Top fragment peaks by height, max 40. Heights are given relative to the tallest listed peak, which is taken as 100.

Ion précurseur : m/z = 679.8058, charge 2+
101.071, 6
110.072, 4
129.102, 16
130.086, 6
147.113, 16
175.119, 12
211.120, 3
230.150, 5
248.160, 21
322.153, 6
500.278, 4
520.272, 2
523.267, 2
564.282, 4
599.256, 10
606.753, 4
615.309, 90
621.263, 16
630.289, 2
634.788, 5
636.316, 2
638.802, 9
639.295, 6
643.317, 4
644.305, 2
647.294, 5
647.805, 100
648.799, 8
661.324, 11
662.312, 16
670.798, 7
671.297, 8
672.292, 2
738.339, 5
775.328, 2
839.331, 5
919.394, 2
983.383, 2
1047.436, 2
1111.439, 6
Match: ARDYDAM(ox)GSQTK (confidence 90%)
Mods: oxidation on M7 | Calculated mass: 1357.5932 Da | Intensity explained: 52% | Bond coverage: 5 of 11 | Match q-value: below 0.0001 | Protein match: RuvB-like 2 (RUVBL2, Q9Y230) | Location: 212-223 | Taxon: Homo sapiens
Interpreted peaks: Imm-Q = 101.071, y1-H2O = 129.102, y1-NH3 = 130.086, y1 = 147.113, b2-NH3 = 211.120, y2-H2O = 230.150, y2 = 248.160, y5 = 520.272, b11++ = 606.753, b5 = 621.263, prec-CH4SO++ = 647.805, prec-H2O++ = 670.798, prec-NH3++ = 671.297, y7 = 738.339, b7 = 839.331, b9-CH4SO = 919.394, b9 = 983.383, b10 = 1111.439

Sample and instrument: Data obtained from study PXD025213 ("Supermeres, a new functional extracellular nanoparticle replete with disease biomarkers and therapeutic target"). Organism(s): Homo sapiens. Protein digestion was performed with trypsin. The spectra come from Q Exactive Plus, and fragmentation was by HCD.